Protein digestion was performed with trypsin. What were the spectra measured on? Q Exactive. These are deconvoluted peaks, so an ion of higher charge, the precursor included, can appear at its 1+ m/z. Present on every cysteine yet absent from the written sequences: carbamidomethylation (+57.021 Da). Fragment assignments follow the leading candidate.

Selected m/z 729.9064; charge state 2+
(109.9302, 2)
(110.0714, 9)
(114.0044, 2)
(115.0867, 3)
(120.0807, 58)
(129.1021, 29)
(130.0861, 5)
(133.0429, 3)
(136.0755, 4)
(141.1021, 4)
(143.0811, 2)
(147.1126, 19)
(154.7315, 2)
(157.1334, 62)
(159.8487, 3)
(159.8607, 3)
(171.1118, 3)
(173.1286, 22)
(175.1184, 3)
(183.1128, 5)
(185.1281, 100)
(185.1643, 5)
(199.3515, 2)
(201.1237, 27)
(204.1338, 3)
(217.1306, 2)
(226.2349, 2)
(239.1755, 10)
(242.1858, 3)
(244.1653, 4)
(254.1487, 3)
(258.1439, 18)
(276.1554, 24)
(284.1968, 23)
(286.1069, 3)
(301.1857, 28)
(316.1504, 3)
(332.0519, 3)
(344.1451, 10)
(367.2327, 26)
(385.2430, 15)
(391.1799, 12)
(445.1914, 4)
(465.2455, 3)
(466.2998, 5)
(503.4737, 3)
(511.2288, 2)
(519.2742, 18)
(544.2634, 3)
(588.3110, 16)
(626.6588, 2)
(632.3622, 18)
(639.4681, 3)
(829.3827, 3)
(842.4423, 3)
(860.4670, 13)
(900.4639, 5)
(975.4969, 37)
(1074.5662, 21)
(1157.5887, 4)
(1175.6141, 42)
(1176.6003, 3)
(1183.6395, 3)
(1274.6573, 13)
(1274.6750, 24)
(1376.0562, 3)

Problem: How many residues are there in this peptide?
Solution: Number of residues: 13.

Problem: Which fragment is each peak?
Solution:
- y1-H2O, 129.1021
- y1-NH3, 130.0861
- y1, 147.1126
- a2, 157.1334
- internal-VT-CO, 173.1286
- internal-VT-H2O, 183.1128
- b2, 185.1281
- internal-VT, 201.1237
- internal-LK, 242.1858
- y2-H2O, 258.1439
- y2, 276.1554
- b3, 284.1968
- internal-TVD, 316.1504
- internal-VDE, 344.1451
- b4-H2O, 367.2327
- b4, 385.2430
- y3, 391.1799
- internal-TVDE, 445.1914
- b5-H2O, 466.2998
- y4, 519.2742
- y10²⁺, 588.3110
- y5, 632.3622
- y7, 860.4670
- y8, 975.4969
- y9, 1074.5662
- y10, 1175.6141
- y11, 1274.6750

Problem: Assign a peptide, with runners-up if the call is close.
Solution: ALVTVDEVLKDEK (0.99)

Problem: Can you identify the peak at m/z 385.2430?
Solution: Ion: b4. m/z: 385.2430. Corresponds to the first 4 residues (ALVT), charge 1+.

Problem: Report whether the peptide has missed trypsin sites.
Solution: Cleavage was missed after K10, for a total of 1.

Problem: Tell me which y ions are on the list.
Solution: y1, y2, y3, y4, y5, y7, y8, y9, y10 and y11.

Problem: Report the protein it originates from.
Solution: WAP, Kazal, immunoglobulin, Kunitz and NTR domain-containing protein 2 (WFIKKN2, Q8TEU8), residues 481 to 493.